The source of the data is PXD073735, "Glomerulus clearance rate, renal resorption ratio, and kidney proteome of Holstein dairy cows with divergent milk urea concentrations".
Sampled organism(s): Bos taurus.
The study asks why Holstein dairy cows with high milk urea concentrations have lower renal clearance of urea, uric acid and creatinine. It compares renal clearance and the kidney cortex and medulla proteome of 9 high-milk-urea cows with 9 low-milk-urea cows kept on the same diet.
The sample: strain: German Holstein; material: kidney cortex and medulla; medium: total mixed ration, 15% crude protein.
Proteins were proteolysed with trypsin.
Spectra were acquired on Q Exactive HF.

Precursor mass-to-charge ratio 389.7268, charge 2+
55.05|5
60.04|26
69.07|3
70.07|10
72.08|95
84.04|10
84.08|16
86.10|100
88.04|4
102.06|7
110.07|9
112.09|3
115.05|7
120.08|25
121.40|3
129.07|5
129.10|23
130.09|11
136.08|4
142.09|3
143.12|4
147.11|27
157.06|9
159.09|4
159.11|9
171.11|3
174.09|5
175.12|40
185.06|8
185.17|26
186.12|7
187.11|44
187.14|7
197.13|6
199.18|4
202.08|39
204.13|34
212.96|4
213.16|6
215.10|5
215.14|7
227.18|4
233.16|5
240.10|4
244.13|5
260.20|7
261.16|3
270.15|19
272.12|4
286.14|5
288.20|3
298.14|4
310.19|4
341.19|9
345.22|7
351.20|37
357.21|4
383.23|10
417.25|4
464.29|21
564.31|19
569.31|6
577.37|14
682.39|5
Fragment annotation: 60.04 -> a1; 84.08 -> imm. K-NH3; 86.10 -> imm. L/I; 120.08 -> imm. F; 129.10 -> y1-H2O; 130.09 -> y1-NH3; 147.11 -> y1; 174.09 -> a2; 185.06 -> b2-NH3; 186.12 -> y2-H2O; 187.11 -> y2-NH3; 199.18 -> IL-CO internal; 202.08 -> b2; 204.13 -> y2; 227.18 -> IL internal; 233.16 -> LF-CO internal; 261.16 -> LF internal; 298.14 -> b3-NH3; 351.20 -> y3; 464.29 -> y4; 577.37 -> y5
Interpretation: SNILFGK
Confidence: high
Precursor mass error: +0.7 ppm; Explained intensity: 53%; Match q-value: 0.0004; Observed mass: 777.439 Da; Order not shown by the fragments: S1-N2